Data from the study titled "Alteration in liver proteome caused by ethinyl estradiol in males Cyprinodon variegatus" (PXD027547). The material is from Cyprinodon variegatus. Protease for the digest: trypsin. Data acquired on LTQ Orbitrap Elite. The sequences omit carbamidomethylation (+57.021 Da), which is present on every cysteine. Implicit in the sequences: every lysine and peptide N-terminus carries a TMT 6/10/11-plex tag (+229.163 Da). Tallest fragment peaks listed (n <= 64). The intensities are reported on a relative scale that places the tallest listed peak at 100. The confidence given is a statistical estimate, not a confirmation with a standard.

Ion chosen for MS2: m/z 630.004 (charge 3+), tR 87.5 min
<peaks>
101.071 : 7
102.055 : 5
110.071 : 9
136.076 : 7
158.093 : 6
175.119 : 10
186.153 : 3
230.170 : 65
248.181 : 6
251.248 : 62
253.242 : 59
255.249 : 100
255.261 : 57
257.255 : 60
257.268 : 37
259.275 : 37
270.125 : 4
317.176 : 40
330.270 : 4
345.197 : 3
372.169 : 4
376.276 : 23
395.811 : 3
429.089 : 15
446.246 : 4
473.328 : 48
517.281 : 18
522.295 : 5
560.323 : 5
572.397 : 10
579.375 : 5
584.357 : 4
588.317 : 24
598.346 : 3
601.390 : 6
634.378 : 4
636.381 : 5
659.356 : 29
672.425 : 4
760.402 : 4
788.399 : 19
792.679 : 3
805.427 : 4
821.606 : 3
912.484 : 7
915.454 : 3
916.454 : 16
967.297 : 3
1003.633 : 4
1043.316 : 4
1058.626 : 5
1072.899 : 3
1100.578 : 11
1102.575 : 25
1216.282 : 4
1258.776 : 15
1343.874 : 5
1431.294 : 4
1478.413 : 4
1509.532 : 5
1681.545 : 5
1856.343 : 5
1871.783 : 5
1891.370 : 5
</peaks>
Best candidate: DTAAAEQWNAQPK [secure]
Intensity explained: 30%
Cleavages seen: 11 of 12
Protein: Zona pellucida sperm-binding protein 4 (A0A3Q2FKU6)
Precursor neutral mass: 1886.990 Da
Residues whose order the peaks leave open: W8-N9
Marked peaks:
  101.071 immonium Q
  102.055 immonium E
  230.170 whole tag
  345.197 b1
  372.169 internal WNA
  376.276 y1
  446.246 b2
  473.328 y2
  517.281 b3
  560.323 a4
  584.357 y3-17
  588.317 b4
  601.390 y3
  659.356 b5
  672.425 y4
  760.402 a6
  788.399 b6
  916.454 b7